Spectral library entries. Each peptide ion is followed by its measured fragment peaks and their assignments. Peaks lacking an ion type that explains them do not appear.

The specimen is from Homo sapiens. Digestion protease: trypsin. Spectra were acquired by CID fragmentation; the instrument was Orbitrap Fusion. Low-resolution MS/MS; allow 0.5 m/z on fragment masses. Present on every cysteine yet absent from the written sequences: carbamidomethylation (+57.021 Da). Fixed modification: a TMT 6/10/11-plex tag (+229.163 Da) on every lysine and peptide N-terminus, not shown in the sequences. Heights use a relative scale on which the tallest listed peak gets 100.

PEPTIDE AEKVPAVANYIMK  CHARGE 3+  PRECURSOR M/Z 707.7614
376.37   25 = y1+
430.16   29 = b2+
444.11   40 = b4++
507.40   53 = y2+
508.42   15 = y2+ isotope
528.06   87 = b6++
577.76   86 = b7++
613.22   52 = b8++
620.44   40 = y3+
670.32   100 = b9++
751.88   95 = b10++
783.39   15 = y4+
808.30   46 = b11++
873.55   13 = b12++
Estimated confidence: 99%

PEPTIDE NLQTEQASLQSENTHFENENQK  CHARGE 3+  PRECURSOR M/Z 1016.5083
376.34   13 = y1+
457.28   11 = b2+
585.30   23 = b3+
618.39   29 = y3+
638.14   33 = y8++
747.36   21 = y4+
815.29   31 = b5+
816.34   12 = b5+ isotope
844.26   12 = y5-NH3+ or y12-H2O++
853.49   29 = y12++
861.33   46 = y5+
862.52   12 = y5+ isotope
943.25   34 = b6+
944.34   19 = b6+ isotope
956.03   39 = b15++
973.29   17 = y6-NH3+
974.41   13 = y6-NH3+ isotope
990.56   100 = y6+
1029.43   14 = b16++
1094.12   45 = b17++
1137.22   76 = y7+
1138.27   52 = y7+ isotope
1151.08   19 = b18++
1214.36   14 = b9+
1215.70   49 = b19++
1232.02   19 = y19++
1272.86   17 = b20++
1274.34   34 = y8+
1275.38   24 = y8+ isotope
1342.50   29 = b10+
1343.54   25 = b10+ isotope
1375.54   12 = y9+
1429.79   11 = b11+
1489.73   11 = y10+
1558.81   20 = b12+
1559.78   13 = b12+ isotope
1773.86   15 = b14+
1774.92   11 = b14+ isotope
Estimated confidence: 99%